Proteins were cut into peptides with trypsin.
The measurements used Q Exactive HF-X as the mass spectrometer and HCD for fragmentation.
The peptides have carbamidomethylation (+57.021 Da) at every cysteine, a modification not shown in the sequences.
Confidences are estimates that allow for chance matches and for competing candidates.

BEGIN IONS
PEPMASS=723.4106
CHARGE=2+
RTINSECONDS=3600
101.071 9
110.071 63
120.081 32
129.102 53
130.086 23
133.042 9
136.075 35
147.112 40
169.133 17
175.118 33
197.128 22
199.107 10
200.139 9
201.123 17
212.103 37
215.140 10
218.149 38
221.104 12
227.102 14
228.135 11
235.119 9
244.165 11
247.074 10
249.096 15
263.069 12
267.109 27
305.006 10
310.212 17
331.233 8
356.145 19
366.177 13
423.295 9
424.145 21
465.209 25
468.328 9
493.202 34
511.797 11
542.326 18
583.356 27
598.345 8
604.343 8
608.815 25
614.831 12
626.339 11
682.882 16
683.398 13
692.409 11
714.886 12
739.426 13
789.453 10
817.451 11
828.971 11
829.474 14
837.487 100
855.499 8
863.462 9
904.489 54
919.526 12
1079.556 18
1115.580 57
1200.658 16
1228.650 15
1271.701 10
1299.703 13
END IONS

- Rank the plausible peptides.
  1) RVVIDFSSPNIAK (prob. 0.99)

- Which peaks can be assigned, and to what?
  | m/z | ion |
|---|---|
| 120.081 | F immonium |
| 129.102 | y(1)-H2O |
| 130.086 | y(1)-NH3 |
| 147.112 | y(1) |
| 200.139 | y(2)-H2O |
| 201.123 | y(2)-NH3 |
| 218.149 | y(2) |
| 331.233 | y(3) |
| 468.328 | b(4) |
| 542.326 | y(5) |
| 583.356 | b(5) |
| 614.831 | b(11)++ |
| 714.886 | p-NH3++ |
| 817.451 | b(7) |
| 863.462 | y(8) |
| 904.489 | b(8) |
| 1115.580 | b(10) |
| 1228.650 | b(11) |
| 1271.701 | y(12)-H2O |
| 1299.703 | b(12) |

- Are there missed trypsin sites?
  Yes: after R1 (1 in all).

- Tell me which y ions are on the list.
  y1, y2, y3, y5 and y8.

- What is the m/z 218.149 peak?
  That peak, m/z 218.149, is y(2): the last 2 residues (AK), charge 1+.